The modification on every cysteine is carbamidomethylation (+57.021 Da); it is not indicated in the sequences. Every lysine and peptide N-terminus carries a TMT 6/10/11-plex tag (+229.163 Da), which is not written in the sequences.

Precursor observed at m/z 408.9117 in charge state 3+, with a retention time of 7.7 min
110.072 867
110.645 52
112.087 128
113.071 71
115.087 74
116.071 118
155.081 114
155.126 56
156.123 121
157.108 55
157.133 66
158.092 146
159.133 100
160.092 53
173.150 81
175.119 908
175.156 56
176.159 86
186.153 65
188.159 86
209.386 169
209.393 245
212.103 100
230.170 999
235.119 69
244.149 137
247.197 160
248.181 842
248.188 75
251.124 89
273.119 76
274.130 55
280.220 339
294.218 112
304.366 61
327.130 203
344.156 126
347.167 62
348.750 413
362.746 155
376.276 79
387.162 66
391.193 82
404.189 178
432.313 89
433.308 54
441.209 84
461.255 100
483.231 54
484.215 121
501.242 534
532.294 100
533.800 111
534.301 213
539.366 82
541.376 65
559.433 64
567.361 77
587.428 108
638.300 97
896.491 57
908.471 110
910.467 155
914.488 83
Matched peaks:
immonium H	110.072
immonium R-NH3	112.087
y1-H2O	157.108
y1-NH3	158.092
y1	175.119
int PGG	212.103
tag ion	230.170
y5²⁺	251.124
y2-NH3	273.119
b1²⁺	294.218
int PGGD	327.130
y3	347.167
b2²⁺	362.746
y4-NH3	387.162
y4	404.189
y5-H2O	483.231
y5-NH3	484.215
y5	501.242
a1	559.433
b1	587.428
y6	638.300
Possible sequences:
1. KHPGGDR (confident)
Mods: only the fixed ones | Chemical formula: C47[13C]8H91N15[15N]2O14 | Precursor error: -0.6 ppm | Bond coverage: 5 of 6 | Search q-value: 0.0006 | From protein: La-related protein 1B (LARP1B, Q659C4) | Organism: Homo sapiens | Residues whose order the peaks leave open: G5-D6

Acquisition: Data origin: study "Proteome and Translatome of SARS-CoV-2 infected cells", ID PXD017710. The specimen is from Homo sapiens. Conditions of this sample: run type: fraction series; material: cells; fraction: 5. The proteins were cleaved with trypsin. Fragmentation was carried out by HCD, with Q Exactive HF as the instrument.